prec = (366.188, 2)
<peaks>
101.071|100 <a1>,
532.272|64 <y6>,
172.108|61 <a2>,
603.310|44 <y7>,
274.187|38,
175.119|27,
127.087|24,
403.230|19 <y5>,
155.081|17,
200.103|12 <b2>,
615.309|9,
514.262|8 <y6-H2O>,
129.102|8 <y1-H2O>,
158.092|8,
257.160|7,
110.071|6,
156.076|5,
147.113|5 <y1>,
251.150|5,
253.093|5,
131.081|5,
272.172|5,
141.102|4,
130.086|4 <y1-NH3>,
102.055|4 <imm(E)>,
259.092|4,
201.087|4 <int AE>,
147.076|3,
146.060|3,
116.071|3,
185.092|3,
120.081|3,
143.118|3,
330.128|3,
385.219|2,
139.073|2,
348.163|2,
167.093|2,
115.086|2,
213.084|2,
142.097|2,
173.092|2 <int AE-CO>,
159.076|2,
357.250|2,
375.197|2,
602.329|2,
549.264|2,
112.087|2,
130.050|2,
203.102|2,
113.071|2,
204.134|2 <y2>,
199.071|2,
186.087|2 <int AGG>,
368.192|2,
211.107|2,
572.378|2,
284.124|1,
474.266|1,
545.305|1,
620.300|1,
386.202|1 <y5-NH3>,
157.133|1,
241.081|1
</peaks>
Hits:
- [Carbamidomethyl]-AAEAAGGK: 85%
Mods: carbamidomethylation on the N-terminus
Molecular formula: C29H50N10O12
Calculated monoisotopic mass: 730.3610 Da
Intensity explained: 59%
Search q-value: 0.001
Source protein: Exocyst complex component 4 (EXOC4, Q96A65)
Location: 2-9
Protein's organism: Homo sapiens
Observed mass: 730.361 Da

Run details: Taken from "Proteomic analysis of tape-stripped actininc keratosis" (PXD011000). The sample material stems from Homo sapiens. Protease: trypsin. Fragmentation by HCD; spectra measured on Q Exactive.